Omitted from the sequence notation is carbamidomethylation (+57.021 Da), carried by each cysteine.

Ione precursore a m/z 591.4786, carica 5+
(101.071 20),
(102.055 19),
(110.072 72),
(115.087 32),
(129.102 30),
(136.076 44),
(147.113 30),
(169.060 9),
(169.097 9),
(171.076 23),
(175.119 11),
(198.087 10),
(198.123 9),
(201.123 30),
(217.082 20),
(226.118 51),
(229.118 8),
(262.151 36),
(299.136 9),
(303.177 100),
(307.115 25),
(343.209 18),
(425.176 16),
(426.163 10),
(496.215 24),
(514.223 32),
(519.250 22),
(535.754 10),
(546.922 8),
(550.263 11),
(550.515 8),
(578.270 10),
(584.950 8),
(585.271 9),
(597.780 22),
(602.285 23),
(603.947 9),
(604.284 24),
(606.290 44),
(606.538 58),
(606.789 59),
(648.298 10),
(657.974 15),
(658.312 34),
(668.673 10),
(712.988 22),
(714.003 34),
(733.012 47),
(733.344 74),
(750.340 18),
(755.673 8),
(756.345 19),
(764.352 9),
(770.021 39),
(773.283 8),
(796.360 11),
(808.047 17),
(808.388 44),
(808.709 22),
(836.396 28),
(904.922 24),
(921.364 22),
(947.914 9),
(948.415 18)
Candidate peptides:
#1 QSTGSAPQGPAYHGVNRTDEMLHTDQR (confidence 0.90)
PTMs: none; Explained intensity: 46%; Cleavages seen: 9 of 26; Source protein: AT-rich interactive domain-containing protein 1A (ARID1A, O14497); Residues: 1512-1538; Organism: Homo sapiens; Precursor neutral mass: 2952.357 Da
Peak assignments: 175.119 -> y1 | 303.177 -> y2 | 519.250 -> y4 | 836.396 -> y14^2 | 904.922 -> y15^2 | 657.974 -> y16^3 | 714.003 -> y18^3 | 733.012 -> y19^3 | 808.047 -> y21^3 | 198.087 -> b2-H2O | 299.136 -> b3-H2O | 514.223 -> b6-H2O | 796.360 -> b9-H2O | 101.071 -> a1 | 226.118 -> int. GPA | 102.055 -> Imm-E | 110.072 -> Imm-H | 136.076 -> Imm-Y | 658.312 -> y16^3 isotope | 733.344 -> y19^3 isotope | 808.388 -> y21^3 isotope

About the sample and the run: The sample analysed here came from Homo sapiens. Sample details: method: Q Exactive, LC-MS/MS. Peptides were produced with trypsin as the protease. Precursors were fragmented using HCD.